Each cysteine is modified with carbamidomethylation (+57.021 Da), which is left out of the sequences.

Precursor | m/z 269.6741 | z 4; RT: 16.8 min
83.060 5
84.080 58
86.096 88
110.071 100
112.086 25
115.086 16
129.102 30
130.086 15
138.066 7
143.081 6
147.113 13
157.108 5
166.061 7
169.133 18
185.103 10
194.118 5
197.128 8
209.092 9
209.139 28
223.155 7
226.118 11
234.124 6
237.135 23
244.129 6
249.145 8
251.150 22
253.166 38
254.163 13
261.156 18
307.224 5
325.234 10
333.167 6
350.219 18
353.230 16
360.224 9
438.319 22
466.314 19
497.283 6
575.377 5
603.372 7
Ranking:
* IRPVLHVNK [confident, 99%]
Mods: none
Chemical formula: C49H86N16O11
Monoisotopic mass: 1074.6662 Da
Backbone bonds with an ion: 5 of 8
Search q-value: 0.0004
Species: Toxoplasma gondii
Precursor neutral mass: 1074.667 Da
Residues whose order the peaks leave open: I1-V4
Peaks accounted for: y1 at 147.113, y2 at 261.156, y3 at 360.224, y4 at 497.283, y4++ at 249.145, b4 at 466.314, y1-H2O at 129.102, y1-NH3 at 130.086, y2-NH3 at 244.129, b2-NH3 at 253.166, b3-NH3 at 350.219, a4 at 438.319, internal-PV-CO at 169.133, internal-PV at 197.128, internal-HV-CO at 209.139, internal-LH-CO at 223.155, internal-HV at 237.135, internal-LH at 251.150, internal-RP at 254.163, internal-RPV at 353.230, imm K-NH3 at 84.080, imm L/I at 86.096, imm H at 110.071, imm R-NH3 at 112.086

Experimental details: The sample was taken from Toxoplasma gondii ME49. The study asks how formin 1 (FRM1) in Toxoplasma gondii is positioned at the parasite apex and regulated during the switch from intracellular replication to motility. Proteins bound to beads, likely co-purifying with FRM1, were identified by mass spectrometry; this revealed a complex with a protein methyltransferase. Sample conditions: strain: ME49; extract: in-gel tryptic digest. The digest was prepared with trypsin. Acquisition was done on Orbitrap Eclipse.